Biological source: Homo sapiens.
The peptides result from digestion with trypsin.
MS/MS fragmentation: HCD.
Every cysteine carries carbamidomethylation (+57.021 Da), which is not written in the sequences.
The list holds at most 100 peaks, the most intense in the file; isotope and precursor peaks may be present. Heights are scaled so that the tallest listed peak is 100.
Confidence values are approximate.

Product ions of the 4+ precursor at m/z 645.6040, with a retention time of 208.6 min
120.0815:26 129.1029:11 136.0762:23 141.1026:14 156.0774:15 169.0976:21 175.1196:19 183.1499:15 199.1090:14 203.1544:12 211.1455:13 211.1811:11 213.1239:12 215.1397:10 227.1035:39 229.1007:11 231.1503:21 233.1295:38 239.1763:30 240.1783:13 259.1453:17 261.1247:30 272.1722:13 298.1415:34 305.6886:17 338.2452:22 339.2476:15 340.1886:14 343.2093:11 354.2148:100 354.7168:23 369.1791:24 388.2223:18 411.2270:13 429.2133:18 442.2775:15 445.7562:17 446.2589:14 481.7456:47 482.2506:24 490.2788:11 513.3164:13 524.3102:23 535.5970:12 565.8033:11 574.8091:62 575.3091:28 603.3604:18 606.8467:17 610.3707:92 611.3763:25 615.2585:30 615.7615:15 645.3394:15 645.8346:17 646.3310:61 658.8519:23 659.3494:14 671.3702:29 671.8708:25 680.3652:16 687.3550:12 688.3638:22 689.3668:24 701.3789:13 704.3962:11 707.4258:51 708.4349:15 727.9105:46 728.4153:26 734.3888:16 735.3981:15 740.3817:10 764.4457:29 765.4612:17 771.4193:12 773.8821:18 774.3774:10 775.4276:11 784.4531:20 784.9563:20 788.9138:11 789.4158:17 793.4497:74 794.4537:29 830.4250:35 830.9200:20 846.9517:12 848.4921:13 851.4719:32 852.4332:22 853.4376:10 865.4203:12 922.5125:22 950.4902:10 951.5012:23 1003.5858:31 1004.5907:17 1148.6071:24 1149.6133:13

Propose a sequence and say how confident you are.
1. LPELAPTAPLPYPAPEASGPPAVAPR (confidence 99%)

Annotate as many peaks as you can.
354.21 is y7++; 610.37 is y6; 793.45 is b8; 574.81 is y12++; 707.43 is y7; 227.10 is int. PE; 233.13 is int. PY-CO; 298.14 is int. APE; 851.47 is y9; 1003.59 is b10; 261.12 is int. PY; 764.45 is y8; 794.45 is b8 isotope; 575.31 is y12++ isotope; 611.38 is y6 isotope; 369.18 is int. APEA; 1148.61 is y12; 354.72 is y7++ isotope; 658.85 is y14++; 136.08 is imm Y; 524.31 is b5; 922.51 is y10; 169.10 is int. AP; 175.12 is y1; 429.21 is int. PYPA; 603.36 is b6-H2O; 1004.59 is b10 isotope; 305.69 is y6++; 789.42 is y16++ isotope; 183.15 is a2; 442.28 is y4; 708.43 is y7 isotope; 659.35 is y14++ isotope; 141.10 is int. AP-CO; 340.19 is b3; 199.11 is int. PT; 1149.61 is y12 isotope; 411.23 is int. PELA; 513.32 is y5; 211.15 is b2; 272.17 is y2; 343.21 is y3; 788.91 is y16++; 775.43 is b8-H2O; 704.40 is b7-H2O; 565.80 is y12-H2O++; 740.38 is y15++

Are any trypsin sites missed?
There are none.

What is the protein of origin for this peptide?
Vacuolar protein sorting-associated protein 37B (VPS37B, Q9H9H4), residues 180 to 205.

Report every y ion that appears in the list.
y1, y2, y3, y4, y5, y6, y7, y8, y9, y10, y12, y14, y15 and y16.

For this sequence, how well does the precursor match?
That is an error of +2.9 ppm, since the calculated m/z is 645.6022.